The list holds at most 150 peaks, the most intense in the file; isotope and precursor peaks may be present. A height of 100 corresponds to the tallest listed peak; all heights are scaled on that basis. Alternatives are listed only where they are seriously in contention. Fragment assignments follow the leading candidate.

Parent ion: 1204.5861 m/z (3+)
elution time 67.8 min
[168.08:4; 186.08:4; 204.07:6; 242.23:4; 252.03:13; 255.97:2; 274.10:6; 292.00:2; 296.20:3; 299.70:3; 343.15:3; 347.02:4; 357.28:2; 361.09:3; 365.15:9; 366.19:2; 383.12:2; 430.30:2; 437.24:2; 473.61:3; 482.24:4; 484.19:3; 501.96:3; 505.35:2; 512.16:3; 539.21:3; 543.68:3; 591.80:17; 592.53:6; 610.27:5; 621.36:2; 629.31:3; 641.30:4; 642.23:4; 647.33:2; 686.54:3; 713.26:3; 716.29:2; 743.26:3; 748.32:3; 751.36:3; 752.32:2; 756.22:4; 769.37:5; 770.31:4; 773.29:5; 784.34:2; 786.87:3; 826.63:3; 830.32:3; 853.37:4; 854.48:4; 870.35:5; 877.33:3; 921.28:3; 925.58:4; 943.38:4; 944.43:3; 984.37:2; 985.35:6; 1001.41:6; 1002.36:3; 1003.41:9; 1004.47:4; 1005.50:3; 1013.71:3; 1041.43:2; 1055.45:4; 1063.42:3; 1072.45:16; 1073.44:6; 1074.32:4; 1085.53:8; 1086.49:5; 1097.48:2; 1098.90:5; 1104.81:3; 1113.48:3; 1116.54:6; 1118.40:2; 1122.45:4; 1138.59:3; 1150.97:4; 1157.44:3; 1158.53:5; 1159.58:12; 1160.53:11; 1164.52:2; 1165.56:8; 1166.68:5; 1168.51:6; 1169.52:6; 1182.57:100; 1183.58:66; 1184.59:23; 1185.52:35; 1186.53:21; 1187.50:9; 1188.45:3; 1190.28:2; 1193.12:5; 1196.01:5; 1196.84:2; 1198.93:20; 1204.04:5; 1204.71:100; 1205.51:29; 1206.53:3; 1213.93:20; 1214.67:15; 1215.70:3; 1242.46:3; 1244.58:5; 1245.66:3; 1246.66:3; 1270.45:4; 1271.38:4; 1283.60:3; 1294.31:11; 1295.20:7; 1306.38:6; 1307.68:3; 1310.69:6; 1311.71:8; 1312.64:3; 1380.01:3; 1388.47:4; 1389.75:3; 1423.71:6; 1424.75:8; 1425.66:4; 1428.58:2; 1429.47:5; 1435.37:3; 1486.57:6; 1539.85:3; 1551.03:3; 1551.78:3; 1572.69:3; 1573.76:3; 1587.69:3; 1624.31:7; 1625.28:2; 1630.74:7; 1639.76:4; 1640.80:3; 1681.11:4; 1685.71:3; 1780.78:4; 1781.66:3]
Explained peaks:
y3 +PAR	343.15
y4 +S	430.30
y6 +QA	629.31
y12	1183.58
y13 +K	1311.71
y14 +L	1424.75
y15 +D	1539.85
y24^2	1213.93
y31^2	1624.31
b2 +HN	252.03
b3 +L	365.15
b4 +F	512.16
b5 +E	641.30
b7 +DN	870.35
b8 +M	1001.41
b9 +A	1072.45
b10 +L	1185.52
b7-NH3	853.37
b8-NH3	984.37
b10-NH3	1168.51
parent-H2O^3	1198.93
b3 iso1	366.19
b8 iso1	1002.36
b9 iso1	1073.44
b10-NH3 iso1	1169.52
y12 iso1	1184.59
b10 iso1	1186.53
y13 iso1	1312.64
First choice: HNLFEDNMALPSESVSSLTDLKPPTGSN[Deamidated]QASPAR
Confidence: fair, 65%
Other possibilities: HNLFEDNMALPSESVSSLTDLKPPTGSNQ[Deamidated]ASPAR (speculative, 10%); something else (speculative, 25%)
The doubt is over which residue is modified.
Observed mass: 3610.736 Da

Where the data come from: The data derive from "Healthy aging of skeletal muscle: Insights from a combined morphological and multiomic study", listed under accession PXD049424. In terms of species, the sample is from Homo sapiens. Label-free proteomic profiling of healthy human skeletal muscle biopsies from two groups, to describe molecular differences in muscle under physiological conditions. The proteomes of the two groups were compared as part of a combined morphological, transcriptomic and proteomic study. The proteins underwent trypsin digestion. Spectra from Orbitrap Fusion Lumos, fragmentation method HCD. Fragments were measured at unit resolution, so match them within 0.5 m/z.